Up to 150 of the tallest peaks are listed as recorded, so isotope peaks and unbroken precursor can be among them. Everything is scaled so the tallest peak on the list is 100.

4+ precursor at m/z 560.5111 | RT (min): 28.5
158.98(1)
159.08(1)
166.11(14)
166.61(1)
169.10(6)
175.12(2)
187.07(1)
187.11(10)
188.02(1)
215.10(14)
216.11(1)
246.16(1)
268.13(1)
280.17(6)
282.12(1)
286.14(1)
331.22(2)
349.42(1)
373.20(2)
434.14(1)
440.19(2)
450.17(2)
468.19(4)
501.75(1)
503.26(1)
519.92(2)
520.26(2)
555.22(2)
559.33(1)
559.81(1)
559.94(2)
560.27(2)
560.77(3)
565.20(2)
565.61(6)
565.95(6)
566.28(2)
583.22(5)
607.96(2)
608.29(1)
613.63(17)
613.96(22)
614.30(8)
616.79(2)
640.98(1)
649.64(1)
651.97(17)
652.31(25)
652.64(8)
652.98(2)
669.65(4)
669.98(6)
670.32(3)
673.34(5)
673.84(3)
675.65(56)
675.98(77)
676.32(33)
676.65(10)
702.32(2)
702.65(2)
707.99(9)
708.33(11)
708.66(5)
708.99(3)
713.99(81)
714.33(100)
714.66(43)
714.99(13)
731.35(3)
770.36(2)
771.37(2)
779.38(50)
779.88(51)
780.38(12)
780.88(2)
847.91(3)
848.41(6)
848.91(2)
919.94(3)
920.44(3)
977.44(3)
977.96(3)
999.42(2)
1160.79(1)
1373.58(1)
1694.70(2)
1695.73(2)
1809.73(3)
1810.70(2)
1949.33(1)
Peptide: VDADGSHPDLTQEEADLDRR 99%
Modified residues: none
Mass error: +0.2 ppm
Intensity explained: 86%
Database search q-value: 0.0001
Protein: Copper-sensing transcriptional repressor CsoR (csoR, A0A0D8FYY4)
Location: 16-35
Taxon: Ferrimicrobium acidiphilum
Peptide ends: one end was not made by the enzyme
Fragment ions:
  714.33 y19+++ iso1
  713.99 y19+++
  675.98 y18+++ iso1
  675.65 y18+++
  779.88 y13++ iso1
  779.38 y13++
  714.66 y19+++ iso2
  676.32 y18+++ iso2
  652.31 y17+++ iso1
  613.96 y16+++ iso1
  651.97 y17+++
  613.63 y16+++
  166.11 y2++
  215.10 b2
  714.99 y19+++ iso3
  780.38 y13++ iso2
  187.11 a2
  676.65 y18+++ iso3
  614.30 y16+++ iso2
  652.64 y17+++ iso2
  565.95 y14+++ iso1
  565.61 y14+++
  280.17 y4++
  848.41 y14++ iso1
  673.34 y11++
  847.91 y14++
  920.44 y16++ iso1
  919.94 y16++
  673.84 y11++ iso1
  519.92 y13+++
  780.88 y13++ iso3
  373.20 y6++
  848.91 y14++ iso2
  652.98 y17+++ iso3
  566.28 y14+++ iso2
  175.12 y1
  331.22 y2
  268.13 b3-H2O
  286.14 b3
  216.11 b2 iso1
  166.61 y2++ iso1
  187.07 int. DA
  159.08 int. DA-CO

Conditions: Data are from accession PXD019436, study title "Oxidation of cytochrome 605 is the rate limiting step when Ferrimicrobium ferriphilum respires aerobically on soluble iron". Organism(s): Ferrimicrobium acidiphilum DSM 19497. Conditions of this sample: strain: DSM 19497; material: cells. The proteins had been digested by trypsin. How were the spectra acquired? On Orbitrap Fusion, using HCD.